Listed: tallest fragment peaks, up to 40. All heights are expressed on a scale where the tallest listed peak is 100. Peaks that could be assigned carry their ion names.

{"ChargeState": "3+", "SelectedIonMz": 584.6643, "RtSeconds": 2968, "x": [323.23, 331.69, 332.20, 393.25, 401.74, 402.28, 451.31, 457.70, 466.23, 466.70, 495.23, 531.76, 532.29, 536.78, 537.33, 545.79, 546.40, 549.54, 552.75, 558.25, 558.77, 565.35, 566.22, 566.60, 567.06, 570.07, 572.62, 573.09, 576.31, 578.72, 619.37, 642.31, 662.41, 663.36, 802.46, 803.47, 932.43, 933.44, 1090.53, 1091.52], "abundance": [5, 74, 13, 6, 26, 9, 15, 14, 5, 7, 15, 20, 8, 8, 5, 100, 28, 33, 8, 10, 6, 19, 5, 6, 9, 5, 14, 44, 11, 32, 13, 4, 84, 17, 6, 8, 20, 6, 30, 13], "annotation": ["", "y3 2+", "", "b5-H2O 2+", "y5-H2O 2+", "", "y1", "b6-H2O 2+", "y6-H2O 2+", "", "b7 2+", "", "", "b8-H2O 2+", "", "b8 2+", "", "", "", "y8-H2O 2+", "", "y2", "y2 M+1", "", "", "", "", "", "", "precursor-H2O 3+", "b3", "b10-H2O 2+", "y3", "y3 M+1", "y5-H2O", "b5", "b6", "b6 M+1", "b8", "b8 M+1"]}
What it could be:
* [+304.2071]-ISNPSEGTPNK[+304.2071] (99%)
Modifications: a TMTpro tag on the N-terminus and a TMTpro tag on K11 | Formula: C63[13C]14H128N16[15N]4O25 | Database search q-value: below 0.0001 | Precursor neutral mass: 1750.971 Da | Order not shown by the fragments: I1-N3, P4-S5

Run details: Sample origin: Streptomyces formicae. Sample conditions: material: whole-cell biomass; medium: SFM agar; time: 5 days growth. Cleavage enzyme: trypsin. Fragment spectra were generated by CID and measured on Orbitrap Eclipse. Fragment tolerance: 0.5 m/z.